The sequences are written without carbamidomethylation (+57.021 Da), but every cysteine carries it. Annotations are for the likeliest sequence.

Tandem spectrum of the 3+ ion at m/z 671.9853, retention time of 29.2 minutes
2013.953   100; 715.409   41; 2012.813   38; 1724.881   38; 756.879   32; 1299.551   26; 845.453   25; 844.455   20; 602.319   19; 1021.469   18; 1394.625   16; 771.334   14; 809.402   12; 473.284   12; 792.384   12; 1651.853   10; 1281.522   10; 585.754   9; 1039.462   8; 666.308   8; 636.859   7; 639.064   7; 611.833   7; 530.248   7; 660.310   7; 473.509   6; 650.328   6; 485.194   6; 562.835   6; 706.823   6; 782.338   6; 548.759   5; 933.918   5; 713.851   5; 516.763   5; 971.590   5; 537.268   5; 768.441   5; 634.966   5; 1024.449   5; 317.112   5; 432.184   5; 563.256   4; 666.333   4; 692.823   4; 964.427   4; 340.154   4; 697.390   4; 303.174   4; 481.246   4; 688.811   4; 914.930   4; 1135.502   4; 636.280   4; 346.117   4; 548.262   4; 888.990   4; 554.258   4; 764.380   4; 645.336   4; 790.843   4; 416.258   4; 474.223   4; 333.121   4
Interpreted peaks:
| m/z | ion |
|---|---|
| 303.174 | y2 |
| 416.258 | y3 |
| 473.284 | y4 |
| 602.319 | y5 |
| 715.409 | y6 |
| 844.455 | y7 |
| 516.763 | y9++ |
| 1724.881 | y16 |
| 1039.462 | b10 |
| 585.754 | b11++ |
| 1299.551 | b12 |
| 706.823 | b13++ |
| 771.334 | b14++ |
| 697.390 | y6-H2O |
| 650.328 | y12-H2O++ |
| 485.194 | b4-H2O |
| 340.154 | b6-H2O++ |
| 792.384 | b7-H2O |
| 964.427 | b9-H2O |
| 1021.469 | b10-H2O |
| 1281.522 | b12-H2O |
| 1394.625 | b13-H2O |
| 790.843 | b15-H2O++ |
| 666.308 | prec-NH3+++ |
| 2013.953 | prec |
| 537.268 | int(PPLGDG) |
Likeliest peptide: ECGRPPLGDGMELEGLQR - firm
PTMs: only the fixed ones | Formula: C82H136N26O29S2 | Explained intensity: 59% | Neutral mass: 2012.934 Da

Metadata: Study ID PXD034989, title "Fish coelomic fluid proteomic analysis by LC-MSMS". Conditions of this sample: organism: Oncorhynchus mykiss. Digestion was done with trypsin. Data were collected on timsTOF Pro.